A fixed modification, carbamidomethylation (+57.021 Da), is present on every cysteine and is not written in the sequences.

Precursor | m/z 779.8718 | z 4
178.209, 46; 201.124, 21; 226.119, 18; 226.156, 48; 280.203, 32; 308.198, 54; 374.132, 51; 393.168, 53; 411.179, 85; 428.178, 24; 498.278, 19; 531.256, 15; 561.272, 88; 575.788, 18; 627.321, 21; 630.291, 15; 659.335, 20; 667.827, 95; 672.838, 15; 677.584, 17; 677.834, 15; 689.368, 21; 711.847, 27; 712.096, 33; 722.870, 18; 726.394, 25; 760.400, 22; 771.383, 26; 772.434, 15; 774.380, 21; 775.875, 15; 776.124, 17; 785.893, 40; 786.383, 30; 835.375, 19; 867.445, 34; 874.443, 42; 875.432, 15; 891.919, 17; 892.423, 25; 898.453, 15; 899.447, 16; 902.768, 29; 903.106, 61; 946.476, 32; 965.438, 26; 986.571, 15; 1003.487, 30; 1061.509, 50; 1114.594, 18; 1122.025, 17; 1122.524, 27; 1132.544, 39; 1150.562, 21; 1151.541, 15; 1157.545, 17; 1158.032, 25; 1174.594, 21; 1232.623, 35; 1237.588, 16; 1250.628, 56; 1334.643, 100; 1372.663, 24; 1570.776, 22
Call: WSHPPSCIKTDCLSLPSFENAKPMGEK (0.90)
Modified residues: only the fixed ones; Calculated mass: 3115.4565 Da; Mass error: +0.5 ppm; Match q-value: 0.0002; Measured neutral mass: 3115.458 Da; Stretches of unproven order: W1-H3, P4-I8, K9-S14, P23-K27
Assignments: b3-H2O 393.168, b3 411.179, y5 561.272, y10²⁺ 575.788, y12²⁺ 667.827, y6 689.368, y7 760.400, b14²⁺ 835.375, y8 874.443, b15²⁺ 891.919, b15²⁺ 13C 892.423, y24³⁺ 902.768, y24³⁺ 13C 903.106, b8 965.438, y9 1003.487, b19²⁺ 1122.025, b19²⁺ 13C 1122.524, y10-H2O 1132.544, y10 1150.562, y11 1237.588, y12 1334.643

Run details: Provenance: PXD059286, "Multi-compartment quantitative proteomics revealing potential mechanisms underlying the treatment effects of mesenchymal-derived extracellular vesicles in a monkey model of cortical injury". organism=Macaca mulatta. Aged female rhesus monkeys received a cortical injury to the hand area of primary motor cortex and were given intravenous vehicle (PBS) or mesenchymal stromal cell-derived extracellular vesicles; brain tissue, CSF and plasma proteomes were profiled over time. These runs are depleted plasma collected 14 days after injury, before the second infusion, from six monkeys. Digestion enzyme: trypsin. Measured on Orbitrap Fusion Lumos (HCD).